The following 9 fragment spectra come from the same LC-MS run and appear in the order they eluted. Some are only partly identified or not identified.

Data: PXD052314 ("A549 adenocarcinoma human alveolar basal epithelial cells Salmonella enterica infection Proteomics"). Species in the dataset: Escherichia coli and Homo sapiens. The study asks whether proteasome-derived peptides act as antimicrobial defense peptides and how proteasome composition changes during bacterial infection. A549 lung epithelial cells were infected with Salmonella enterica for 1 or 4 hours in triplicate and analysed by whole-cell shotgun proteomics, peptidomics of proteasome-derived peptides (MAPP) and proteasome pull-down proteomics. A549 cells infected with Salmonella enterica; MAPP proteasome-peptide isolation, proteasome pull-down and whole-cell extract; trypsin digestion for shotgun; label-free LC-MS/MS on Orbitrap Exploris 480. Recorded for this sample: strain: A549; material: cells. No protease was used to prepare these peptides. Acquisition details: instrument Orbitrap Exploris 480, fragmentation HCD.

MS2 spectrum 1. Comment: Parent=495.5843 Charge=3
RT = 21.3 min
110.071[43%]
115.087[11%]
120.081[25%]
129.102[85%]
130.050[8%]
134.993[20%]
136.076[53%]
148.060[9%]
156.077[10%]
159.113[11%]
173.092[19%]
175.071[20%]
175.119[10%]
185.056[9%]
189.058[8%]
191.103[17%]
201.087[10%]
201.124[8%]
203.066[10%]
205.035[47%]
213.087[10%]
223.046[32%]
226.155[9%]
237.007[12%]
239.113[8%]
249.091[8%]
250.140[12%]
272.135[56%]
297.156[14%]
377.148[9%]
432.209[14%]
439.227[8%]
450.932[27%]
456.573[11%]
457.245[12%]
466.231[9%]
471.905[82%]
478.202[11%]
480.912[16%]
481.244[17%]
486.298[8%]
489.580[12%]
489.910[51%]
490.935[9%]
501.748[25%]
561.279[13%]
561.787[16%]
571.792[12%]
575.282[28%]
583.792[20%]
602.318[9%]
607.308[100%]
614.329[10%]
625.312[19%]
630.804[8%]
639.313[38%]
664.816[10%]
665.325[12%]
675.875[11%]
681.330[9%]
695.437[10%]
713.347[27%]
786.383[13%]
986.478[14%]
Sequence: none found

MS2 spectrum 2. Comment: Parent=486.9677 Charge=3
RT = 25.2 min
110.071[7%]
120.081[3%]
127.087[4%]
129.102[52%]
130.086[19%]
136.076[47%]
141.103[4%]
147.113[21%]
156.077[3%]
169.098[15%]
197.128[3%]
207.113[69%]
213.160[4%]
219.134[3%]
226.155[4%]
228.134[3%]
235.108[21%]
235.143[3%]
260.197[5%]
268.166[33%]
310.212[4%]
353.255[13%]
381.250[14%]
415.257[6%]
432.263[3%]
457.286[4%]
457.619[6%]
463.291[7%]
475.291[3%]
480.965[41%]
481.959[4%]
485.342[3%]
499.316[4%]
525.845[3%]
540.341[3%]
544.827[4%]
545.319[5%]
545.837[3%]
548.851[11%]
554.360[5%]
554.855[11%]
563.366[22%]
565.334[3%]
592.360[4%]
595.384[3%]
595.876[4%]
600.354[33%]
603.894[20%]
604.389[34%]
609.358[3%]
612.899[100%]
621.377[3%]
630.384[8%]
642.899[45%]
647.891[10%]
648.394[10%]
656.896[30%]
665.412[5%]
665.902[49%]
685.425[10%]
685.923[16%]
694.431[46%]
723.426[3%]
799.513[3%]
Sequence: AYVGRLSARPKLK
How sure: probable
Modified residues: none
Share of listed intensity explained: 68%
Bond coverage: 7 of 12
Peaks accounted for: 147.113 -> y1, 260.197 -> y2, 485.342 -> y4, 799.513 -> y7, 563.366 -> y10++, 612.899 -> y11++, 694.431 -> y12++, 463.291 -> y12+++, 235.108 -> b2, 600.354 -> b11++, 656.896 -> b12++, 129.102 -> y1-H2O, 130.086 -> y1-NH3, 525.845 -> y9-H2O++, 554.360 -> y10-H2O++, 554.855 -> y10-NH3++, 603.894 -> y11-H2O++, 604.389 -> y11-NH3++, 685.425 -> y12-H2O++, 685.923 -> y12-NH3++, 647.891 -> b12-H2O++, 207.113 -> a2, 480.965 -> prec-H2O+++, 226.155 -> int(PK), 136.076 -> immonium Y, 648.394 -> b12-H2O++ isotope

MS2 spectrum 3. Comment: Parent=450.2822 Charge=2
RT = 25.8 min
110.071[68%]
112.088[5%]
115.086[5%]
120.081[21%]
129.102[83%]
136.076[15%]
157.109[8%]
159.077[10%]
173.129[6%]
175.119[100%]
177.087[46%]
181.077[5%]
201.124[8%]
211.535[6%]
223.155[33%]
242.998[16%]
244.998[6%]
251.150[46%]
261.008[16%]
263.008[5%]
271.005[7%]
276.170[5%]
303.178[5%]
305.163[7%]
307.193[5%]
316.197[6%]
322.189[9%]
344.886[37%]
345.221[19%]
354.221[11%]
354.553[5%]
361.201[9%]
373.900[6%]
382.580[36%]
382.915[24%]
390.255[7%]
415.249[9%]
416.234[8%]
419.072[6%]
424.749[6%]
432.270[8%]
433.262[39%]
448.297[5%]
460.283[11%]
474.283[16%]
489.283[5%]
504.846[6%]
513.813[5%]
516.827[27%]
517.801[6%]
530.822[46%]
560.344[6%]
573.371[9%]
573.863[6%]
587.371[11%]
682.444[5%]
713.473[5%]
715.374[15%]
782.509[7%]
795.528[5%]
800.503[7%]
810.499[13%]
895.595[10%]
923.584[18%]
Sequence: unidentified

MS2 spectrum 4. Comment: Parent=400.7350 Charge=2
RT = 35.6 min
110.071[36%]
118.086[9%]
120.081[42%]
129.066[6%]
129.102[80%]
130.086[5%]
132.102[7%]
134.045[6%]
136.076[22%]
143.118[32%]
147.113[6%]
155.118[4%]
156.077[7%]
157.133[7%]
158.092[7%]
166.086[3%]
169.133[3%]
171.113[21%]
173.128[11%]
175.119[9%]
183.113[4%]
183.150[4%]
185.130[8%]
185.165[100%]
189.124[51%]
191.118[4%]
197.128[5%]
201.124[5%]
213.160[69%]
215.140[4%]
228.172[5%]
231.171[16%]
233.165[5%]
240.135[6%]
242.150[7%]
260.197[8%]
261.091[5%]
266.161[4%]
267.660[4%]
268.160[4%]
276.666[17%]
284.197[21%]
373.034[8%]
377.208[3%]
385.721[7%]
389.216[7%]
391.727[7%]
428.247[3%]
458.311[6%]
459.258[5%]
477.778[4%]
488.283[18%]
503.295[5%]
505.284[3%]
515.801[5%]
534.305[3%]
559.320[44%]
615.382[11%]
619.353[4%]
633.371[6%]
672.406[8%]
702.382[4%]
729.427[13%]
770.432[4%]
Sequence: AGLAVRDV
How sure: probable
Modified residues: none
Share of listed intensity explained: 14%
Bond coverage: 6 of 7
Peaks accounted for: 118.086 -> y1, 389.216 -> y3, 488.283 -> y4, 559.320 -> y5, 672.406 -> y6, 729.427 -> y7, 129.066 -> b2, 242.150 -> b3, 391.727 -> prec-H2O++

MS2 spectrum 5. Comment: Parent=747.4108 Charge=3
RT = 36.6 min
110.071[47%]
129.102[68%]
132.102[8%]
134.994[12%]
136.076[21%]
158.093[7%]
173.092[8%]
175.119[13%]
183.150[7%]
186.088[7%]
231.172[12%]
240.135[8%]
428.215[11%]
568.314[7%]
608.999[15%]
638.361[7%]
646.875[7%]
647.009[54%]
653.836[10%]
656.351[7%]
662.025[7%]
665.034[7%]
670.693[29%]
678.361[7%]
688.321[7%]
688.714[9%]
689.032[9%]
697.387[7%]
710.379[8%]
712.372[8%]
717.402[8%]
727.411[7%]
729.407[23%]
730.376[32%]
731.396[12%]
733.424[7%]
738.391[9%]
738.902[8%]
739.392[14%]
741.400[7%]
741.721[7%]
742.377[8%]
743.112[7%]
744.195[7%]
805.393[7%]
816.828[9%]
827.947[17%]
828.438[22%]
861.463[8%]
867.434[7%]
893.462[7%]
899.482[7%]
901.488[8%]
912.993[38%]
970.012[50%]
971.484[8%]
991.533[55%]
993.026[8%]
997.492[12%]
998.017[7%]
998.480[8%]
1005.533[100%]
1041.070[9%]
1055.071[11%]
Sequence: not identified

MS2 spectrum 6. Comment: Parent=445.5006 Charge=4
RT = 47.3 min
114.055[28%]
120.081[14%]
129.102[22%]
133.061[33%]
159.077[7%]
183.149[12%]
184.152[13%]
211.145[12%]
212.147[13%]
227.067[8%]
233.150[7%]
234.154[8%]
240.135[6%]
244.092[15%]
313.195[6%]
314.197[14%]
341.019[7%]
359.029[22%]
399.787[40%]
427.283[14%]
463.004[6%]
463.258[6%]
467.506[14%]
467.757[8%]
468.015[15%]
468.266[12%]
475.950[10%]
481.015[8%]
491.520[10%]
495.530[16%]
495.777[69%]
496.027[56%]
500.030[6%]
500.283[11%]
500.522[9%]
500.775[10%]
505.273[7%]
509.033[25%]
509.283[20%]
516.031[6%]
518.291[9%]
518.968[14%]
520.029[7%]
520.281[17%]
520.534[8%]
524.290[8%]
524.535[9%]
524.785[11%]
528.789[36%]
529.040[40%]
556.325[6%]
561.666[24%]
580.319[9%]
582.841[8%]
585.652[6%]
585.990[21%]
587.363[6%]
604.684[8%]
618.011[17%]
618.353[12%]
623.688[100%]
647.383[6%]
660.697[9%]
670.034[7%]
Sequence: no reliable match

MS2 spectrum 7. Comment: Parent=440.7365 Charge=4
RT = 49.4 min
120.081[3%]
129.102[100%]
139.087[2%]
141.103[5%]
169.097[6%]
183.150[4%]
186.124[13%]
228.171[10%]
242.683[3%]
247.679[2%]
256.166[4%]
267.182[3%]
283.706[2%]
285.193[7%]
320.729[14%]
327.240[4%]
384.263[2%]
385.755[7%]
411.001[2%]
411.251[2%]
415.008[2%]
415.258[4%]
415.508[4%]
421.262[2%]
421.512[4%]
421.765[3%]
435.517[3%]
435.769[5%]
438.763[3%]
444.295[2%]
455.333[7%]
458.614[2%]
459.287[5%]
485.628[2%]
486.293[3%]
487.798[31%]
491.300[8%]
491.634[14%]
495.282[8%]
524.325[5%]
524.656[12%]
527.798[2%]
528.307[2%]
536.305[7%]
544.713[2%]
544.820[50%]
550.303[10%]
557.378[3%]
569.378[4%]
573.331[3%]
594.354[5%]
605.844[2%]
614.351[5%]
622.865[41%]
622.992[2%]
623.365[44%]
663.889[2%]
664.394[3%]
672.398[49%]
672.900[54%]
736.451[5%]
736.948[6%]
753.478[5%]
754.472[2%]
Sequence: unknown

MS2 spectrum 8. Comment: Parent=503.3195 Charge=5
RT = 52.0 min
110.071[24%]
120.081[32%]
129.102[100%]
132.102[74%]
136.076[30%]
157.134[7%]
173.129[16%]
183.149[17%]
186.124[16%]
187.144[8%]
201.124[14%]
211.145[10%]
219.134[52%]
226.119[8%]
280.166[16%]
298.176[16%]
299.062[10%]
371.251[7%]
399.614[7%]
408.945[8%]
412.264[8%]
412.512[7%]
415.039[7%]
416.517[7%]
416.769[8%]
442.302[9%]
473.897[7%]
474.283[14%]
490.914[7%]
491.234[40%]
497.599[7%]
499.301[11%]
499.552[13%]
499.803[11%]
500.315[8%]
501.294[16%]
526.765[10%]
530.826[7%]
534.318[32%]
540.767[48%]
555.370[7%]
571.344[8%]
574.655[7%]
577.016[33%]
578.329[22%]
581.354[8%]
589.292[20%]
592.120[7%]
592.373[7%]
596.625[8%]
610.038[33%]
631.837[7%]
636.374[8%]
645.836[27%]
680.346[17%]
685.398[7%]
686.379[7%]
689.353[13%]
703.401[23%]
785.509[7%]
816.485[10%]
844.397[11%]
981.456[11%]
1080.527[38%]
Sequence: KLTRLKKLFLVNNKISKIENL
How sure: possible
Peaks accounted for: 132.102 -> y1, 703.401 -> y6, 816.485 -> y7, 636.374 -> y11++, 685.398 -> y6-H2O, 686.379 -> y6-NH3, 578.329 -> y10-NH3++, 120.081 -> immonium F

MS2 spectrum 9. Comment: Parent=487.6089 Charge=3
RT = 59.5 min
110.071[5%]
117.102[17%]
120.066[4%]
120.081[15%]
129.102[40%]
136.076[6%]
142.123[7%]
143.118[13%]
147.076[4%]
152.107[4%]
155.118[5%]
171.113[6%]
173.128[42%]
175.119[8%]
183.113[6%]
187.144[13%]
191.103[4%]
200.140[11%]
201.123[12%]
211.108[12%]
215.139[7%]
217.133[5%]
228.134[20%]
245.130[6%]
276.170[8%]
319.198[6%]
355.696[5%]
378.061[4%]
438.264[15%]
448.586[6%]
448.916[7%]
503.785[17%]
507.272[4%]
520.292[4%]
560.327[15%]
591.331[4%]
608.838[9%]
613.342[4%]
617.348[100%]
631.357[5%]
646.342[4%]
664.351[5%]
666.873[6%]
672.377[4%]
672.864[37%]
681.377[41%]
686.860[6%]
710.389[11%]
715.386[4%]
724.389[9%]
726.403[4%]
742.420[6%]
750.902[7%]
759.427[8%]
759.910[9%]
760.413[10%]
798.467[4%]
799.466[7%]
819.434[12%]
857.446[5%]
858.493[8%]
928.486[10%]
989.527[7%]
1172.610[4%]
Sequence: VQNLMVLRFANR
How sure: confident
Modified residues: none
Share of listed intensity explained: 47%
Bond coverage: 7 of 11
Peaks accounted for: 175.119 -> y1, 507.272 -> y4, 438.264 -> y7++, 503.785 -> y8++, 560.327 -> y9++, 617.348 -> y10++, 681.377 -> y11++, 228.134 -> b2, 646.342 -> y5-NH3, 759.427 -> y6-NH3, 858.493 -> y7-NH3, 989.527 -> y8-NH3, 608.838 -> y10-NH3++, 672.864 -> y11-NH3++, 211.108 -> b2-NH3, 200.140 -> a2, 245.130 -> int(LM), 120.081 -> immonium F